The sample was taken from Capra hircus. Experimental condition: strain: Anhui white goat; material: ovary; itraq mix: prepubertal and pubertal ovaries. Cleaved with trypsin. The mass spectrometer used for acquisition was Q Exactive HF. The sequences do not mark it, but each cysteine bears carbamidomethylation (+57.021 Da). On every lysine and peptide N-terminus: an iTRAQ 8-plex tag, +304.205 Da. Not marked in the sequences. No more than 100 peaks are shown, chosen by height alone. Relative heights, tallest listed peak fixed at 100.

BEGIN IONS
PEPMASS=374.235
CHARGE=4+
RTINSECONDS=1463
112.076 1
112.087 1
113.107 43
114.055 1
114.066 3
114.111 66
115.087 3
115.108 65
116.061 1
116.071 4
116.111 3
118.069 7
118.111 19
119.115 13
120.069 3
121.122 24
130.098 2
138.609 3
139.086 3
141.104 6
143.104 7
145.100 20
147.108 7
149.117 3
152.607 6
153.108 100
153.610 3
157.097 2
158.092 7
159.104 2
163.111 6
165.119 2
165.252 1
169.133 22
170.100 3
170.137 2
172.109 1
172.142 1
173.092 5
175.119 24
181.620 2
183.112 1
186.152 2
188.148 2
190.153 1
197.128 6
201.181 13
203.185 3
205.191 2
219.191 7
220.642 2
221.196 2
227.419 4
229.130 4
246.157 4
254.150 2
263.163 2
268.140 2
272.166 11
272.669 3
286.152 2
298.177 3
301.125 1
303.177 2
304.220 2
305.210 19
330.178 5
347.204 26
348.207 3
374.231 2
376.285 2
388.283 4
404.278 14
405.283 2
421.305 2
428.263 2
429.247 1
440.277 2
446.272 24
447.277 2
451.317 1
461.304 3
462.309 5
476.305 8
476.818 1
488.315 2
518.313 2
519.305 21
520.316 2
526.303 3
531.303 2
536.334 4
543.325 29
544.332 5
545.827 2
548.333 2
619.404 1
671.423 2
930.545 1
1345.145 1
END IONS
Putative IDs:
1. VDKPVTAR	0.99
Theoretical neutral mass: 1492.9187 Da | Bond coverage: 7 of 7 | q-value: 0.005 | Organism: Capra hircus | Precursor neutral mass: 1492.911 Da | Residues the ladder does not order: none
Labelled peaks: 112.09 imm R-NH3, 113.11 tag reporter, 114.11 tag reporter, 115.11 tag reporter, 116.11 tag reporter, 118.11 tag reporter, 119.12 tag reporter, 121.12 tag reporter, 158.09 y1-NH3, 175.12 y1, 229.13 y2-NH3, 246.16 y2, 263.16 y5-H2O^2, 272.17 y5^2, 272.67 y5^2 M+1, 298.18 int(PVT), 305.21 tag ion, 330.18 y3-NH3, 347.20 y3, 348.21 y3 M+1, 376.29 a1, 404.28 b1, 405.28 b1 M+1, 428.26 y4-H2O, 429.25 y4-NH3, 446.27 y4, 447.28 y4 M+1, 476.31 b3^2, 488.32 y6^2, 519.31 b2, 526.30 y5-NH3, 543.33 y5, 544.33 y5 M+1, 545.83 y7^2